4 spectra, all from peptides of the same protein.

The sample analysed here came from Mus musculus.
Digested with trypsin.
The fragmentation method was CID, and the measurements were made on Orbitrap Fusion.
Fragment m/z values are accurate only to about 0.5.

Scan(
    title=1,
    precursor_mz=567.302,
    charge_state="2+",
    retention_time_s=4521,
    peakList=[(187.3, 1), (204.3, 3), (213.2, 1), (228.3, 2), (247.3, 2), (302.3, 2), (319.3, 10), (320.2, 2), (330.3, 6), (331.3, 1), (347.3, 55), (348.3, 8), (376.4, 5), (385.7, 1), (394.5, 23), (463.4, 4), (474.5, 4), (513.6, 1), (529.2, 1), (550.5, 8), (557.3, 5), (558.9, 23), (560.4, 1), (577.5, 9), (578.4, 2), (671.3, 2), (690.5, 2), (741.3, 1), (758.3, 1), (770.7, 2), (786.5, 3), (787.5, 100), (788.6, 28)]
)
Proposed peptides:
- WC[Carbamidomethyl]PINSK[TMT6plex]: 99%
Fragment annotation: a2 (319.3); b2 (347.3); y1 (376.4); y5(2+) (394.5); y2 (463.4); y6(2+) (474.5); b4 (557.3); y3 (577.5); y3+i (578.4); y5 (787.5); y5+i (788.6)

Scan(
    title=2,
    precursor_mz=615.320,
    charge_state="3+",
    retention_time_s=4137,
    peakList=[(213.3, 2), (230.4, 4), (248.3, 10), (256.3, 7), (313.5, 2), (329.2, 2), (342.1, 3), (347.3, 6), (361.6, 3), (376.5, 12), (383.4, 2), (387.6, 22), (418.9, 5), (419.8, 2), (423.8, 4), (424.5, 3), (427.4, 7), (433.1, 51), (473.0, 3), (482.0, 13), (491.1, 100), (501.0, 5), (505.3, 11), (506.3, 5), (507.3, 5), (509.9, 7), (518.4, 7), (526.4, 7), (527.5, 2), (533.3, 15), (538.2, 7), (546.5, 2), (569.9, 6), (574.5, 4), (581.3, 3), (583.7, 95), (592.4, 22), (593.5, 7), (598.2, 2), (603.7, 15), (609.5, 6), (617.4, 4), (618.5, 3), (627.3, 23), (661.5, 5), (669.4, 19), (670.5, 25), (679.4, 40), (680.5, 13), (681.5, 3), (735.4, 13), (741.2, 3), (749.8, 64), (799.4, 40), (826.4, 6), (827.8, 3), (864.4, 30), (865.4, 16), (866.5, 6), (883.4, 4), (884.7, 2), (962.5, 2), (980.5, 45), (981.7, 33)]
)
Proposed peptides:
- SC[Carbamidomethyl]VC[Carbamidomethyl]K[TMT6plex]PGFSSEK[TMT6plex]: 99%
Fragment annotation: b2 (248.3); b3-H2O (329.2); b3 (347.3); y1 (376.5); y7(2+) (491.1); y2 (505.3); b4 (507.3); b7(2+) (509.9); y10(3+) (533.3); b8(2+) (583.7); y3 (592.4); y3+i (593.5); y8(2+) (669.4); b10(2+) (670.5); y4 (679.4); y4+i (680.5); y9(2+) (749.8); y10(2+) (799.4); y5 (826.4); b5 (864.4); b5+i (865.4); y6 (883.4); y7 (980.5)

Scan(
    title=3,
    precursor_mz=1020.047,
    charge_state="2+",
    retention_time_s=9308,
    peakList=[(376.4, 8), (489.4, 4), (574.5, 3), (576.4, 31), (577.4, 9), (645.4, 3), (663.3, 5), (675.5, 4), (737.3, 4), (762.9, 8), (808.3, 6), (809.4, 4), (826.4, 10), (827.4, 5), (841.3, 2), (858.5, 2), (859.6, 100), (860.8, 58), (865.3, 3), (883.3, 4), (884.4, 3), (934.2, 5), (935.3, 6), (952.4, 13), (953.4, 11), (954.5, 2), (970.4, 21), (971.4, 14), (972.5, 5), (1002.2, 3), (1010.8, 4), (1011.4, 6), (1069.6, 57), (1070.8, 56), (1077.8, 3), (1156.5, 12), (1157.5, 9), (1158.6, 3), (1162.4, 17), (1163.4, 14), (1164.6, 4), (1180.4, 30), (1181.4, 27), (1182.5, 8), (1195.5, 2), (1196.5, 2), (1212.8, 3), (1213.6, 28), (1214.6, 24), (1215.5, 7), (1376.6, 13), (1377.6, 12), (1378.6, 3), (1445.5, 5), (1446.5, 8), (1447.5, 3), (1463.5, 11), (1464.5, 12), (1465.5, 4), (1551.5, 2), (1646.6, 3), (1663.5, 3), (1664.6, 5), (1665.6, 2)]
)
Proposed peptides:
- ASLEDFYGSPIPSVSLK[TMT6plex]: 99%
Fragment annotation: y1 (376.4); y2 (489.4); y3 (576.4); y3+i (577.4); b6 (663.3); y4 (675.5); b7-H2O (808.3); b7-H2O+i (809.4); b7 (826.4); b7+i (827.4); y6-H2O (841.3); y6 (859.6); y6+i (860.8); b8-H2O (865.3); b8 (883.3); b9-H2O (952.4); b9 (970.4); b9+i (971.4); y8 (1069.6); y9 (1156.5); y9+i (1157.5); b11-H2O (1162.4); b11-H2O+i (1163.4); b11 (1180.4); b11+i (1181.4); y10-H2O (1195.5); y10-NH3 (1196.5); y10 (1213.6); y10+i (1214.6); y11 (1376.6); y11+i (1377.6); b14-H2O (1445.5); b14 (1463.5); b14+i (1464.5); b16 (1663.5)

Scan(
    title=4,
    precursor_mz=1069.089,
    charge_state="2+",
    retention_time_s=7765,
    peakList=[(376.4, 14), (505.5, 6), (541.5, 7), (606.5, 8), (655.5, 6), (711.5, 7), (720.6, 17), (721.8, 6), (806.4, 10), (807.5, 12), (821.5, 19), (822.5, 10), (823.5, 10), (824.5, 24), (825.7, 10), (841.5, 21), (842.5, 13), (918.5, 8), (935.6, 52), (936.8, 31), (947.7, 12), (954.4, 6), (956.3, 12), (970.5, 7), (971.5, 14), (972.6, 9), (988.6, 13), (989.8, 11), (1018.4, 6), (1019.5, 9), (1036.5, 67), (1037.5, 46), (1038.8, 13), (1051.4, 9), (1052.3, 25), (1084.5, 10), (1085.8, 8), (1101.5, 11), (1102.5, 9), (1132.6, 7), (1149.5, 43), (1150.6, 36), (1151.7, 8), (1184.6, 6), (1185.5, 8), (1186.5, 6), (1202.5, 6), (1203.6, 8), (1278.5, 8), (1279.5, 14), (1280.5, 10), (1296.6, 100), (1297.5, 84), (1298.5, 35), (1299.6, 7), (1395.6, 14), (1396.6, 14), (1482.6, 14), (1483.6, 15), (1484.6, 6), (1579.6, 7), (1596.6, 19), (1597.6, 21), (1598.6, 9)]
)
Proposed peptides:
- LLSNINSVFLTNTNTEK[TMT6plex]: 99%
Fragment annotation: y1 (376.4); y2 (505.5); b5 (541.5); y3 (606.5); b6 (655.5); y4 (720.6); y5 (821.5); y5+i (822.5); b8-NH3 (824.5); b8 (841.5); b8+i (842.5); y6-NH3 (918.5); y6 (935.6); y15(2+) (956.3); b9-H2O (970.5); b9-NH3 (971.5); b9-NH3+i (972.6); b9 (988.6); y7-H2O (1018.4); y7-NH3 (1019.5); y7 (1036.5); y7+i (1037.5); b10-NH3 (1084.5); b10 (1101.5); b10+i (1102.5); y8-NH3 (1132.6); y8 (1149.5); y8+i (1150.6); b11-H2O (1184.6); b11-NH3 (1185.5); b11-NH3+i (1186.5); b11 (1202.5); y9-NH3 (1279.5); y9-NH3+i (1280.5); y9 (1296.6); y9+i (1297.5); y10 (1395.6); y10+i (1396.6); y11 (1482.6); y11+i (1483.6); y12-NH3 (1579.6); y12 (1596.6); y12+i (1597.6)

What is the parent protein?
Adhesion G protein-coupled receptor E5 (Adgre5, Q9Z0M6).

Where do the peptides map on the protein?
WCPINSK (34-40), SCVCKPGFSSEK (46-57), ASLEDFYGSPIPSVSLK (424-440), LLSNINSVFLTNTNTEK (441-457).

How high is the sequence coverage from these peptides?
Together they cover 53 out of 818 residues (6%).